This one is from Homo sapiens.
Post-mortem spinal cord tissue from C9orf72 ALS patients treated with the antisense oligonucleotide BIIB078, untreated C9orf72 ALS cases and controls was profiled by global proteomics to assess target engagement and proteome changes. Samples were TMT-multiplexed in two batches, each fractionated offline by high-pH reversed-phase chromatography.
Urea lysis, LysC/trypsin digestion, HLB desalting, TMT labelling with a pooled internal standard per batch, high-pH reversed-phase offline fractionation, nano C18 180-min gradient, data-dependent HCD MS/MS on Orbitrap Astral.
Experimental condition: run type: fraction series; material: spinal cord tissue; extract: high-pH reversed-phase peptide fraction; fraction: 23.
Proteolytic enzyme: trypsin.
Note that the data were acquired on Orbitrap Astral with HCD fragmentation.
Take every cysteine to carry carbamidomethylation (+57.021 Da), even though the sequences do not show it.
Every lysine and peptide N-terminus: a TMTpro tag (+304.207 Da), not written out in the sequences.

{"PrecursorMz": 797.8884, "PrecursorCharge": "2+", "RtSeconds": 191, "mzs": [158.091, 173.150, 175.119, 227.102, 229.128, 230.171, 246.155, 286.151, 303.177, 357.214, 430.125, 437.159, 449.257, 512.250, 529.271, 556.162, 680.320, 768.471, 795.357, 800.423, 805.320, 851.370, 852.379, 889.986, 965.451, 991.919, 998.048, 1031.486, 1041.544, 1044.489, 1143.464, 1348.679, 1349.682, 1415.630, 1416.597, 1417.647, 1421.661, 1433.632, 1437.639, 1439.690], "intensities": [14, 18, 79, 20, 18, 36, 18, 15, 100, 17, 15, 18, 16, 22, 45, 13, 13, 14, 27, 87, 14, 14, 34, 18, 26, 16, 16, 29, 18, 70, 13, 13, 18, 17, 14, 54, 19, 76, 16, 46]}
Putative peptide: MN[+0.9840]EDGLTPEQR (near certain)
PTMs: deamidation on N2; Molecular formula: C59[13C]7H108N16[15N]2O25S; Theoretical neutral mass: 1593.7629 Da; Mass error: -0.4 ppm; Backbone bonds with an ion: 8 of 10; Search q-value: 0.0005; Source protein: Visinin-like protein 1 (VSNL1, P62760); Residues: 140-150; Organism: Homo sapiens; Neutral mass: 1593.762 Da; Order taken from the database: M1-N2, P8-E9
Assignments: y(1)-NH3 158.091, y(1) 175.119, int. PE 227.102, y(2)-NH3 286.151, y(2) 303.177, y(4)-NH3 512.250, y(4) 529.271, b(3) 680.320, b(4) 795.357, y(7) 800.423, b(5) 852.379, b(6) 965.451, y(9) 1044.489